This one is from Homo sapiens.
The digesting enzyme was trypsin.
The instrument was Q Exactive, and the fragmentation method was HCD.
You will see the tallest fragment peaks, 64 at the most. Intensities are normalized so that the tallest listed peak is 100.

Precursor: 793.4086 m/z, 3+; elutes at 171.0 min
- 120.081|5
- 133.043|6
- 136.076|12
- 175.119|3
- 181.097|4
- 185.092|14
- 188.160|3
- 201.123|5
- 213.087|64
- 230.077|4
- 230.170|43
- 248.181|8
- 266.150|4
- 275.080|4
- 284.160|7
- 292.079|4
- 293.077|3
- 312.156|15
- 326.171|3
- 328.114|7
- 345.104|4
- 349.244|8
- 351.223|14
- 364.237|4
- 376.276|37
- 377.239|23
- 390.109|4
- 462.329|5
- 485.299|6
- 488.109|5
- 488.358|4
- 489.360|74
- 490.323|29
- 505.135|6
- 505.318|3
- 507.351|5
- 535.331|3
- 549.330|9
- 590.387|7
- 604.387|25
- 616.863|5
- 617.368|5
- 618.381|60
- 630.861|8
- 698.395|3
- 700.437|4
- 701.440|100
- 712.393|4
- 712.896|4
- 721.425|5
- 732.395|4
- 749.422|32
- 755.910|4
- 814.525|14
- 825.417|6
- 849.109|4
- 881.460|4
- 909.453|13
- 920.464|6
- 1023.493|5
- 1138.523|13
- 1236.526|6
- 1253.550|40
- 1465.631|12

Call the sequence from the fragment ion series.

The precursor is at m/z 793.4086, its charge is 3+, and its neutral mass is 2377.204 Da.

y series, reading in from the C-terminus, initial value water plus a proton (19.018):
y1 376.276: +357.258 = K(+229.16)
y2 489.360: +113.084 = L/I
y3 604.387: +115.027 = D
y4 701.440: +97.053 = P
y5 814.525: +113.085 = L/I
Subtracting the last y ion from MH+: 1563.69 = a stretch of undetermined residues

The b ions, taken from the N-terminus, build up from a proton (1.007):
b1 377.239: +376.232 = F with the terminal +229.16
b2 490.323: +113.084 = L/I
b3 618.381: +128.058 = Q
b4 749.422: +131.041 = M
b5 909.453: +160.031 = C(+57.02)
b6 1023.493: +114.040 = N
b7 1138.523: +115.030 = D
b8 1253.550: +115.027 = D
b10 1465.631: +212.081 = a gap that could be D + P

From b 1465.631, y 814.525 and the neutral mass: 99.06 = V

Result: (+229.16)-FLQMC(+57.02)NDD[212.081]VLPDLK(+229.16), incomplete where a mass is shown. Read L as L or I.

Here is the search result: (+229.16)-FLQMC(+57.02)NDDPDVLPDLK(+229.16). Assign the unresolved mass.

PD weighs 212.080, for the gap of 212.081.
The peptide's calculated mass is 2377.206 Da.

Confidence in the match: near certain, 99%
Labelled peaks:
- imm(F), 120.081
- imm(C(cam)), 133.043
- internal-DP-CO, 185.092
- internal-DP, 213.087
- internal-ND, 230.077
- whole tag, 230.170
- internal-C(+57.02)N, 275.080
- internal-MC(+57.02), 292.079
- internal-PDV, 312.156
- internal-LPD, 326.171
- internal-DDP, 328.114
- internal-NDD, 345.104
- a1, 349.244
- y4^2, 351.223
- y1, 376.276
- b1, 377.239
- internal-C(+57.02)ND, 390.109
- a2, 462.329
- y2, 489.360
- b2, 490.323
- internal-C(+57.02)NDD, 505.135
- a3, 590.387
- y3, 604.387
- b3, 618.381
- y4, 701.440
- a4, 721.425
- b4-NH3, 732.395
- b4, 749.422
- y5, 814.525
- a5, 881.460
- b5, 909.453
- b6, 1023.493
- b7, 1138.523
- b8-NH3, 1236.526
- b8, 1253.550
- b10, 1465.631